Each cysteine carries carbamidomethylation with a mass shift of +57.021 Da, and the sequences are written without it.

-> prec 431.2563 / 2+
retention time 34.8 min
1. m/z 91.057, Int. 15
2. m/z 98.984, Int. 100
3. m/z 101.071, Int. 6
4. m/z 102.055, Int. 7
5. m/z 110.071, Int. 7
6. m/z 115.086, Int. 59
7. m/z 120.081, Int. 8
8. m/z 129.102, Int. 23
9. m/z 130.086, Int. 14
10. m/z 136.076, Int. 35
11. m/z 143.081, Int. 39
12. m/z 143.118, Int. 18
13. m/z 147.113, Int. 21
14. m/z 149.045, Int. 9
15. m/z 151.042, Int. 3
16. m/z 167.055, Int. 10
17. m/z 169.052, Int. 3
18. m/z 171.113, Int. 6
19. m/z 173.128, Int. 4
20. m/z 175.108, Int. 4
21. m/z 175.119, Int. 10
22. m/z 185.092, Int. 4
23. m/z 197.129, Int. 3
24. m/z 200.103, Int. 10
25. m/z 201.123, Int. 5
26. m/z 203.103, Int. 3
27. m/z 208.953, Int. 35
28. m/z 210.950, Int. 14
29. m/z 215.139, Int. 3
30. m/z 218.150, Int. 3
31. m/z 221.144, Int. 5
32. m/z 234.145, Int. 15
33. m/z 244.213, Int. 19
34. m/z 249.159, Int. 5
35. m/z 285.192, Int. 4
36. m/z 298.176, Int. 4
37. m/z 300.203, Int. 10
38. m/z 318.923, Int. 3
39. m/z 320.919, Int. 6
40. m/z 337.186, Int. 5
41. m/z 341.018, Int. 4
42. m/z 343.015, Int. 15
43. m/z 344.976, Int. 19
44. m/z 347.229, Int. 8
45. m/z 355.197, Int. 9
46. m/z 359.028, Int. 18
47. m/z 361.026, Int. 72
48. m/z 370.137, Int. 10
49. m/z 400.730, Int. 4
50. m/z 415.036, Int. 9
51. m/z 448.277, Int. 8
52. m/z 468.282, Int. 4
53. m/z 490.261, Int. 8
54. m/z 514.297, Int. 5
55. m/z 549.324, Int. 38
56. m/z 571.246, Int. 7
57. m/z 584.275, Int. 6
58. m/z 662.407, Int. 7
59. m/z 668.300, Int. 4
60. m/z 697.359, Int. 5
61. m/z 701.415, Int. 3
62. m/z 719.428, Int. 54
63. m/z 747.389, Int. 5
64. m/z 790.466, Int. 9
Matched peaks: a2 (115.09), y1-18 (129.10), y1-17 (130.09), b2 (143.08), y1 (147.11), b3 (200.10), y2 (234.15), y3 (347.23), y4 (448.28), y5 (549.32), y6 (662.41), y7-18 (701.42), y7 (719.43), y8 (790.47)
Proposed sequence: AAGITTLSK
Est. probability: 0.99
Modified residues: none; Elemental formula: C37H68N10O13; Calculated mass: 860.4967 Da; Mass error: +1.5 ppm; Share of listed intensity explained: 35%; Bonds covered: 8 of 8; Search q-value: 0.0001; From protein: Coatomer subunit gamma (EHI_040700, A0A8U0WPW7); Species: Entamoeba histolytica; Measured neutral mass: 860.498 Da; Stretches of unproven order: none

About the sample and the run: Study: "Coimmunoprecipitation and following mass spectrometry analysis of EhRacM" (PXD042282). Origin (species): Entamoeba histolytica HM-1:IMSS. Experimental condition: strain: HM-1:IMSS; material: trophozoites; genotype: HA-EhRacM overexpression; treatment: DSP crosslinking; medium: BIS medium; extract: anti-HA co-immunoprecipitation eluate. Proteins were cut into peptides with trypsin. The instrument in this experiment was Orbitrap Fusion Lumos.